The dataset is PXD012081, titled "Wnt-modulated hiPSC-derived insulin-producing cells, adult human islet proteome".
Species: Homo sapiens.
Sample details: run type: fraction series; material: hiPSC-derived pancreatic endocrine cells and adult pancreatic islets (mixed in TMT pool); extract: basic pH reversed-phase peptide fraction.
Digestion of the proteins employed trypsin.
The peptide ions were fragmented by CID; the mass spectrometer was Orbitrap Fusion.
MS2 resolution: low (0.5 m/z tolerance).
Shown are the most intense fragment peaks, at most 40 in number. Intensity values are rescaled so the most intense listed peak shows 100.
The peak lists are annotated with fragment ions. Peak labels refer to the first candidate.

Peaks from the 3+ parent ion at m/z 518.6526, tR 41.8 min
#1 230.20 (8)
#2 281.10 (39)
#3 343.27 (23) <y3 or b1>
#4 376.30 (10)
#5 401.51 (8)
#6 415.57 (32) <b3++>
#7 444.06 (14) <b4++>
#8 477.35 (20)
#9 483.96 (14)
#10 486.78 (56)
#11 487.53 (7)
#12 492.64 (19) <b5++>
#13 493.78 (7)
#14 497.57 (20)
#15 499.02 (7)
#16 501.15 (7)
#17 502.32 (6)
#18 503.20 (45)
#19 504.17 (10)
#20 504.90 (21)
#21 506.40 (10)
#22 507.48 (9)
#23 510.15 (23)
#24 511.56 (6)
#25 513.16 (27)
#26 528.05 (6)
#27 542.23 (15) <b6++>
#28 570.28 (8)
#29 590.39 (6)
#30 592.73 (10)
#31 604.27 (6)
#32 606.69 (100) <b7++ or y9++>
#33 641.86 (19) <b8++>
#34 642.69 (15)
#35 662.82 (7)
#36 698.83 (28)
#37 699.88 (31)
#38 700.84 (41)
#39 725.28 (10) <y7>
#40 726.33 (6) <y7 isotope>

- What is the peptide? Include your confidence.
  1) [TMT6plex]-IK[TMT6plex]EGPVEAPR 0.99

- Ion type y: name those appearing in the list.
  y7.

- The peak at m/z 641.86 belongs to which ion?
  That's b8++ at m/z 641.86, in other words the first 8 residues (IKEGPVEA), charge 2+.